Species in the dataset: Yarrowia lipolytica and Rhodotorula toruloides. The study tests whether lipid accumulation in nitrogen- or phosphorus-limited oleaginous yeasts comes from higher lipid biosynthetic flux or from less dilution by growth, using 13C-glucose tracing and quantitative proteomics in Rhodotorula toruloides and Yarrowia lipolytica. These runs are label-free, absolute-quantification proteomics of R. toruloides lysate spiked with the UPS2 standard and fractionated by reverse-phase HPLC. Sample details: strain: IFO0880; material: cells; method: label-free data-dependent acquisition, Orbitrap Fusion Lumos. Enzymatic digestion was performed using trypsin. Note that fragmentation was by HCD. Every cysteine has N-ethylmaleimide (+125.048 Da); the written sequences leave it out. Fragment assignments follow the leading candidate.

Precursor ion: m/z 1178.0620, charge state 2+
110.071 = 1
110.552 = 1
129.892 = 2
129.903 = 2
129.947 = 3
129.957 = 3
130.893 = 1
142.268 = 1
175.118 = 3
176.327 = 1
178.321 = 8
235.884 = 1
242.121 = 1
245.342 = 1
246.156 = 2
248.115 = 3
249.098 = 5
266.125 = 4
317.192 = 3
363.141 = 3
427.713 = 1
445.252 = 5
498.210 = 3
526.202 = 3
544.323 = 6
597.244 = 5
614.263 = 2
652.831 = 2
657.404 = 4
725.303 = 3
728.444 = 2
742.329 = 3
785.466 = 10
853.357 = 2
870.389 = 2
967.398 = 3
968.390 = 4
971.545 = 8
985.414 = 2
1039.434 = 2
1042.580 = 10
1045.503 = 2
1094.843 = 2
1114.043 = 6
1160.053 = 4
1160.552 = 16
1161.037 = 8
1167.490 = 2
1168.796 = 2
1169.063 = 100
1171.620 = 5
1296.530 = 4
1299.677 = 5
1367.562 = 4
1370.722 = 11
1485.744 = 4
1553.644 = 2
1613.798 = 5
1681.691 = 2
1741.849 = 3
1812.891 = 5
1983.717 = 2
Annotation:
immonium H 110.071
y1 175.118
y2 246.156
b2-H2O 248.115
b2-NH3 249.098
b2 266.125
y3 317.192
b4-NH3 363.141
y4 445.252
b5-NH3 526.202
y5 544.323
b6-NH3 597.244
b6 614.263
y6 657.404
b7-NH3 725.303
y7 728.444
b7 742.329
y8 785.466
b8-NH3 853.357
b8 870.389
b9-H2O 967.398
b9-NH3 968.390
y9 971.545
b9 985.414
b10-NH3 1039.434
y10 1042.580
y20(2+) 1045.503
y21(2+) 1114.043
b11-NH3 1167.490
parent-H2O(2+) 1169.063
y11 1171.620
b12-NH3 1296.530
y12 1299.677
b13-NH3 1367.562
y13 1370.722
y14 1485.744
b14-NH3 1553.644
y15 1613.798
b16-NH3 1681.691
y16 1741.849
y17 1812.891
ID: QHGGYAQQDAQEAWGAIVQAAR
Match confidence: 0.99
Other candidates: n/a
Modified residues: none; Monoisotopic mass: 2354.1152 Da; Backbone bonds with an ion: 19 of 21; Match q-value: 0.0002